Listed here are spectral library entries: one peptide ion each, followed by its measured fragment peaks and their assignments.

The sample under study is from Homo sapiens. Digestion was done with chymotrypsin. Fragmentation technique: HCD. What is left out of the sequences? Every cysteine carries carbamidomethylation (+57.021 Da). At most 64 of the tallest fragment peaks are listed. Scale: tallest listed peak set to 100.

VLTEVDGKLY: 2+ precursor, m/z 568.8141
1037.55 ... 3 = y9; 957.47 ... 21; 924.47 ... 26 = y8; 910.43 ... 39
842.44 ... 11; 839.39 ... 14; 823.42 ... 7 = y7; 743.39 ... 14
741.39 ... 6; 729.35 ... 13; 725.38 ... 4; 694.38 ... 16 = y6
658.32 ... 4; 630.31 ... 7; 628.31 ... 4; 601.33 ... 8
595.31 ... 10 = y5; 559.81 ... 4 = precursor-H2O++; 513.30 ... 5; 510.28 ... 4 = y9-H2O++
480.28 ... 8 = y4; 445.19 ... 3 = internal TEVD; 425.24 ... 3 = b4-H2O; 414.24 ... 4 = internal DGKL
400.22 ... 4 = internal VDGK; 398.25 ... 41; 397.25 ... 20; 340.21 ... 15
339.20 ... 11; 314.21 ... 4 = b3; 312.21 ... 8; 311.21 ... 7
301.15 ... 6 = internal DGK; 297.11 ... 8; 295.17 ... 4 = y2; 292.13 ... 20
283.14 ... 3; 277.16 ... 5 = y2-H2O; 268.17 ... 21; 251.12 ... 10
249.16 ... 11; 231.10 ... 11; 229.16 ... 100; 229.12 ... 15
217.08 ... 3; 215.14 ... 4; 213.16 ... 20 = b2; 205.10 ... 5
203.12 ... 11; 203.10 ... 6; 201.12 ... 41; 187.14 ... 3
186.12 ... 5; 185.17 ... 36 = a2; 182.08 ... 20 = y1; 178.32 ... 5
169.10 ... 17; 165.06 ... 7; 141.10 ... 5; 136.08 ... 14 = immonium Y
129.10 ... 10; 120.08 ... 12; 115.09 ... 4; 110.07 ... 4
Chance of being right: 99%